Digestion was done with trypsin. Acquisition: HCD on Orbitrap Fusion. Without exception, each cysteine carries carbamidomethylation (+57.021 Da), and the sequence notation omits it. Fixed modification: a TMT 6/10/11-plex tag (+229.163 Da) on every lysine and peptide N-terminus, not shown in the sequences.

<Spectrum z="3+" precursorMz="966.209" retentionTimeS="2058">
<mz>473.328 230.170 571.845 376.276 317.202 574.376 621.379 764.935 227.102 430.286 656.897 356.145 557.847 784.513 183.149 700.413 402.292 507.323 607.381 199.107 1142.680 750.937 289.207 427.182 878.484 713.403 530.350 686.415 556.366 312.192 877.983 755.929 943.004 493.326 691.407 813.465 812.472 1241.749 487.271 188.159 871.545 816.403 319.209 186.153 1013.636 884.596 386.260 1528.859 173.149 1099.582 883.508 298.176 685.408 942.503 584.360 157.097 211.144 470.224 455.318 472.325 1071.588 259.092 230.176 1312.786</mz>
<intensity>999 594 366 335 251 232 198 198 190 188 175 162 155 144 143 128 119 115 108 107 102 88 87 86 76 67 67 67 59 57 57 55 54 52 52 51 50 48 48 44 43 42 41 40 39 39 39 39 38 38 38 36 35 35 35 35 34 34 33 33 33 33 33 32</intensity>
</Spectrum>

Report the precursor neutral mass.
First m/z − 1.00728, then × 3: 2895.605 Da.

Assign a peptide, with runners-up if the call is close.
SLPKEEVASEPEEAASPITPK
Probability correct: 0.99
Not ruled out: -

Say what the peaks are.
{"473.328": "y2", "230.170": "intact tag", "571.845": "b6^2", "376.276": "y1", "317.202": "b1", "574.376": "y3", "621.379": "b7^2", "764.935": "b10^2", "227.102": "internal-EP", "430.286": "b2", "656.897": "b8^2", "356.145": "internal-EPE", "784.513": "y5", "183.149": "internal-LP-CO", "700.413": "b9^2", "402.292": "a2", "507.323": "b5^2", "199.107": "internal-TP", "1142.680": "b6", "289.207": "a1", "427.182": "internal-PEEA", "878.484": "b12^2 13C", "713.403": "internal-PKEE", "556.366": "y3-H2O", "312.192": "internal-PIT", "877.983": "b12^2", "755.929": "b10-H2O^2", "943.004": "b13^2 13C", "691.407": "b9-H2O^2", "813.465": "b11^2", "812.472": "internal-PKEEV", "1241.749": "b7", "871.545": "y6", "1013.636": "b5", "884.596": "b4", "1528.859": "b10", "883.508": "internal-PKEEVA", "298.176": "internal-SPI", "942.503": "b13^2", "584.360": "internal-PKE", "211.144": "internal-LP", "455.318": "y2-H2O", "259.092": "internal-EE", "1312.786": "b8"}

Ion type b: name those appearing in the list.
b1, b2, b4, b5, b6, b7, b8, b9, b10, b11, b12 and b13.

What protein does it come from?
Nucleolar protein 56 (Nop56, F7FCF9), residues 535 to 555; number of other genes with the same peptide: 1.

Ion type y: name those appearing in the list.
y1, y2, y3, y5 and y6.